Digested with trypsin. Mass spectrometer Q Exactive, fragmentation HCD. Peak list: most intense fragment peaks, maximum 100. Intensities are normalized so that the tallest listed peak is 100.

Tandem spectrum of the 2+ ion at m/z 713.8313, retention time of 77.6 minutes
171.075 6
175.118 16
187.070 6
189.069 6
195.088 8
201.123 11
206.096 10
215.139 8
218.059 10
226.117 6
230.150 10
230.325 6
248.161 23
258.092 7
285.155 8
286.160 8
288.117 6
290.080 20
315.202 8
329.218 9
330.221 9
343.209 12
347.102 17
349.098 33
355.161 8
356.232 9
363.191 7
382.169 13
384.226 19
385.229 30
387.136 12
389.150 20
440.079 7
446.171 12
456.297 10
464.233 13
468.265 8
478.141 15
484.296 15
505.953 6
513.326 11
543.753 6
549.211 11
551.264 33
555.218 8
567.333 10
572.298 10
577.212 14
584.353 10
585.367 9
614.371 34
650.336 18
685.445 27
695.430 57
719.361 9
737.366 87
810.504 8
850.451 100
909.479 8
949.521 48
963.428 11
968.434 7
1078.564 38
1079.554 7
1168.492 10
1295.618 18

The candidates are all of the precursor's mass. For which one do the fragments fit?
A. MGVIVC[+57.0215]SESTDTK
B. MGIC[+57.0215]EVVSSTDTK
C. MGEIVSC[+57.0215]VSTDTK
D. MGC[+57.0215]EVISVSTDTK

D, which is MGC[+57.0215]EVISVSTDTK. Matched b and y ions by option: 7 for A, 8 for B, 8 for C and 15 for D.

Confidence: 0.99
Peak labels:
248.161	y2 +TK
363.191	y3 +D
464.233	y4 +T
551.264	y5 +S
650.336	y6 +V
737.366	y7 +S
850.451	y8 +I
949.521	y9 +V
1078.564	y10 +E
1295.618	y12 +GC[+57.0215]
189.069	b2 +MG
349.098	b3 +C[+57.0215]
478.141	b4 +E
577.212	b5 +V
963.428	b9
230.150	y2-18
719.361	y7-18
201.123	internal IS
218.059	internal GC[+57.0215]
290.080	internal C[+57.0215]E
347.102	internal GC[+57.0215]E
389.150	internal C[+57.0215]EV
446.171	internal GC[+57.0215]EV